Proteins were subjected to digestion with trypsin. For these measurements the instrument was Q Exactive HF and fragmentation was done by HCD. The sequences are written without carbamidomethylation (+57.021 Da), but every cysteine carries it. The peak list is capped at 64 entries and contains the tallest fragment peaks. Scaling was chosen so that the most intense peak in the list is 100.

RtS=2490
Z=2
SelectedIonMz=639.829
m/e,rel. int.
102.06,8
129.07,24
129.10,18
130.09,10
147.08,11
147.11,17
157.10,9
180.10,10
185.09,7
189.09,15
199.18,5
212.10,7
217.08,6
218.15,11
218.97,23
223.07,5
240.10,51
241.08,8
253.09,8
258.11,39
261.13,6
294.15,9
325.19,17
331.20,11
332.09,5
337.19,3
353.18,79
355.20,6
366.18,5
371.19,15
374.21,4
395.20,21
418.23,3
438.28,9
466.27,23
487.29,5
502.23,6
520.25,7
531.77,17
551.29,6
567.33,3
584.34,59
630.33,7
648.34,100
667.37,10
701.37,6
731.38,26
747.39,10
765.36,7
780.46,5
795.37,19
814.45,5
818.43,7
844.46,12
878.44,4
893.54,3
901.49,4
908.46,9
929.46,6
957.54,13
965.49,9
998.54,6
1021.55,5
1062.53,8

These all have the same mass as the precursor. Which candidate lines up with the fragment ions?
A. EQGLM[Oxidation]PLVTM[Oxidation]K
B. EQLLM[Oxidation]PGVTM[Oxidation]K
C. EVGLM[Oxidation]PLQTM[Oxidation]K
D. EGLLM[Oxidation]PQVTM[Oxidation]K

Answer: B
Count the b and y ions that match: 5 for A, 10 for B, 3 for C and 3 for D.

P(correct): 99%
Peaks accounted for:
  102.06 a1
  129.10 y1-H2O
  130.09 y1-NH3
  147.11 y1
  157.10 GV internal
  240.10 b2-H2O
  241.08 b2-NH3
  258.11 b2
  261.13 LM[Oxidation] internal
  294.15 y2
  331.20 y3-CH4SO
  353.18 b3-H2O
  355.20 PGVT internal
  371.19 b3
  374.21 LLM[Oxidation] internal
  395.20 y3
  466.27 b4-H2O
  487.29 y5-CH4SO
  502.23 PGVTM[Oxidation] internal
  551.29 y5
  584.34 y6-CH4SO
  630.33 y6-H2O
  648.34 y6
  731.38 y7-CH4SO
  795.37 y7
  844.46 y8-CH4SO
  908.46 y8
  957.54 y9-CH4SO
  1021.55 y9